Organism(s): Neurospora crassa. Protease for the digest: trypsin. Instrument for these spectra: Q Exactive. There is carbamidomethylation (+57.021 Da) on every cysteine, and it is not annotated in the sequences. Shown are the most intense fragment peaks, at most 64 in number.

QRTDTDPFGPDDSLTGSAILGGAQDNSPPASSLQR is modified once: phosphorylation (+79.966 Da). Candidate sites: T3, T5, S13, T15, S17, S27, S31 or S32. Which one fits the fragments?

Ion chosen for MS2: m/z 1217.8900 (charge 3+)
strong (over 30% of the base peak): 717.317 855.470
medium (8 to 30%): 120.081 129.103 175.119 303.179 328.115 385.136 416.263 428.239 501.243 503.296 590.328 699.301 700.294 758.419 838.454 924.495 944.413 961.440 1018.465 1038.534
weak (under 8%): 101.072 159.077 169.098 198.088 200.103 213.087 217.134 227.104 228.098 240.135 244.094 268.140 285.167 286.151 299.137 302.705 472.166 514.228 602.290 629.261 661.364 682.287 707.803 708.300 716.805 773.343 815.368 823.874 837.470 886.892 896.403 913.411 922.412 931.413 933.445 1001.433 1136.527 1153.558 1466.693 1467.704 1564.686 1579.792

The modified residue is S27: QRTDTDPFGPDDSLTGSAILGGAQDNS[+79.9663]PPASSLQR. When tested against y5 at 590.328, y7 at 758.419 and y8 at 855.470, the placement at S27 holds and the placement at S31 does not. Evidence: y4 at 503.296, y5 at 590.328 and y8 at 855.470. Fits S27. Does not fit S32. S27 accounts for b18 2+ at 931.413 and y15 at 1564.686, which S17 cannot do.

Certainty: 0.99
Assignments: 101.07 is a1, 120.08 is imm F, 159.08 is int. TG, 169.10 is int. PA, 175.12 is y1, 200.10 is int. AQ, 213.09 is int. DP, 244.09 is int. QD, 268.14 is b2-NH3, 285.17 is b2, 286.15 is y2-NH3, 303.18 is y2, 328.12 is int. PDD, 385.14 is int. GPDD, 416.26 is y3, 428.24 is y8 2+, 501.24 is b4, 503.30 is y4, 514.23 is int. PFGPD, 590.33 is y5, 602.29 is b5, 629.26 is int. PFGPDD, 661.36 is y6, 699.30 is b6-H2O, 700.29 is b6-NH3, 707.80 is b13-H2O 2+, 708.30 is b13-NH3 2+, 716.81 is b13 2+, 717.32 is b6, 758.42 is y7, 773.34 is b14 2+, 823.87 is b15 2+, 837.47 is y8-H2O, 838.45 is y8-NH3, 855.47 is y8, 886.89 is b17-H2O 2+, 922.41 is b18-H2O 2+, 924.50 is y9-H3PO4, 931.41 is b18 2+, 933.45 is a8, 944.41 is b8-NH3, 961.44 is b8, 1001.43 is b9-NH3, 1018.47 is b9, 1038.53 is y10-H3PO4, 1153.56 is y11-H3PO4, 1466.69 is y15-H3PO4, 1467.70 is y15-H3PO4 isotope, 1564.69 is y15, 1579.79 is y16-H3PO4